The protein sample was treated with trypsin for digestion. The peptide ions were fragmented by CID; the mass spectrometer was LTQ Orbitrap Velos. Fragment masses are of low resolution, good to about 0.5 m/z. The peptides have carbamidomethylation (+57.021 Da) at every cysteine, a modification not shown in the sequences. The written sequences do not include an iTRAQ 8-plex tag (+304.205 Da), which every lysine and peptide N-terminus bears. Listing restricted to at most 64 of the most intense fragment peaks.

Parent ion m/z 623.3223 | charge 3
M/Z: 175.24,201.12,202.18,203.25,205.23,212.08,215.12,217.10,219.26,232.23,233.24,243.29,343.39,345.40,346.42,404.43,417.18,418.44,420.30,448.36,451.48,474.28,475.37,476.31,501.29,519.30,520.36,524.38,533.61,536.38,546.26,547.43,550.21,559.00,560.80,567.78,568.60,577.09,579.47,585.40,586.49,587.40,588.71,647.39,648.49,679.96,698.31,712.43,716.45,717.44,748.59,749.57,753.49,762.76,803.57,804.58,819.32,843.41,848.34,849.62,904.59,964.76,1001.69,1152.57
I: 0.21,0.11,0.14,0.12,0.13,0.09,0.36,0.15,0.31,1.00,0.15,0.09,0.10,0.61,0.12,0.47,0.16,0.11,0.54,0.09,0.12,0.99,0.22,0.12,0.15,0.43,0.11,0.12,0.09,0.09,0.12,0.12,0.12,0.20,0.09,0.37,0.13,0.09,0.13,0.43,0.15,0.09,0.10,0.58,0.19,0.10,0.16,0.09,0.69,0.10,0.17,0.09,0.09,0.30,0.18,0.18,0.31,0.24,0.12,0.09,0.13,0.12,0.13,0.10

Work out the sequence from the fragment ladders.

A precursor at m/z 623.3223 with charge 3+ means a neutral mass of 1866.945 Da.

y series, C-terminal end first, starting from the mass of water plus a proton (19.018):
y1 175.24: +156.22 = R
y2 232.23: +56.99 = G
y3 345.40: +113.17 = L/I
y4 474.28: +128.88 = E
y6 716.45: +242.17 = tentatively E + L/I, or N + Q, order unknown
y7 803.57: +87.12 = S
y8 904.59: +101.02 = T
Last y -> MH+ (whole peptide): 963.36 = a gap, left open

From a start of one proton (1.007), the b ions read from the N-terminal end:
b1 420.30: +419.29 = D with the terminal +304.21
b2 519.30: +99.00 = V
b3 647.39: +128.09 = Q
b4 748.59: +101.20 = T
b5 849.62: +101.03 = T
b? 1152.57: +302.95 = tentatively F + R, or M(+15.99) + R, order unknown

Between the cleavages of b 849.62 and y 904.59, by the precursor mass: 114.75 = D

Result: DVQTTDTS{242.17}ELGR, incomplete where a mass is shown. I and L are not distinguished.

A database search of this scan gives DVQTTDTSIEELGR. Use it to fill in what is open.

- IE: calculated 242.127, observed 242.17
Total: 1866.948 Da calculated, 1866.945 Da from the precursor.

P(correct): 99%
Interpreted peaks:
y(2)	232.23
y(4)	474.28
y(6)	716.45
y(3)	345.40
b(3)	647.39
b(1)	420.30
b(2)	519.30
b(8)-18^2	567.78
b(12)^2	819.32
b(11)^2	762.76
y(4)+i	475.37
y(1)	175.24
b(3)+i	648.49
y(7)	803.57
b(4)	748.59
b(10)^2 or y(6)-18	698.31
b(2)-18 or y(9)-18^2	501.29
y(8)	904.59
b(7)-18^2	524.38
b(2)+i	520.36
b(8)	1152.57
y(6)+i	717.44
b(8)^2	577.09
b(11)-18^2	753.49
y(10)^2	560.80
b(5)	849.62
b(4)+i	749.57
b(7)^2	533.61